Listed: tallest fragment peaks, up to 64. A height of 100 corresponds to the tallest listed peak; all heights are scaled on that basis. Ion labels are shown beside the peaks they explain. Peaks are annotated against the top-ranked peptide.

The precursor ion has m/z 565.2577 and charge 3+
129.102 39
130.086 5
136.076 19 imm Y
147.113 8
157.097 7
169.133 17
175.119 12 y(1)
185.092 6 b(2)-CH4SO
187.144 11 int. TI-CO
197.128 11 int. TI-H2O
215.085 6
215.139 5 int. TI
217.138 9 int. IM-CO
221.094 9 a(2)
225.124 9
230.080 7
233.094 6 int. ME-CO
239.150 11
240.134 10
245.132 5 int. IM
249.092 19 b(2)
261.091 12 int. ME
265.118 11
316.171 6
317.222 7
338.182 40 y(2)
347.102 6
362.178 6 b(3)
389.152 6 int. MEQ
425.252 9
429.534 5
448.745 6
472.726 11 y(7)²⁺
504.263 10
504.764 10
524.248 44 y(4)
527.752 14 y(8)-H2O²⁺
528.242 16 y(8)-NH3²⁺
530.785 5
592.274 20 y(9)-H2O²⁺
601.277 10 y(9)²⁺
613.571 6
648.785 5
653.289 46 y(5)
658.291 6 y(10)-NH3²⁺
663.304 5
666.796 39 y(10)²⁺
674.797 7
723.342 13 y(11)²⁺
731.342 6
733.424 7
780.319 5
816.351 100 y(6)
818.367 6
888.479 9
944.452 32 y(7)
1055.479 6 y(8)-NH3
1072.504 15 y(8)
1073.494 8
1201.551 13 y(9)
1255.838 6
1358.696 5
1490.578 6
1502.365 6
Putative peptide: M(+15.99)TIMEQKYEGEYR, 95%
Modifications: oxidation on M1
Intensity explained: 67%
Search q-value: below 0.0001
Protein match: ATP-binding cassette sub-family D member 3 (Abcd3, P55096)
Protein positions: 254-266
Stretches of unproven order: M1-T2, G10-E11

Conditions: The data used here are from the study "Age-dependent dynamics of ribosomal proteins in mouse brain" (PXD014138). The sample was taken from Mus musculus. Enzyme used for proteolysis: trypsin. Data acquired on Orbitrap Fusion.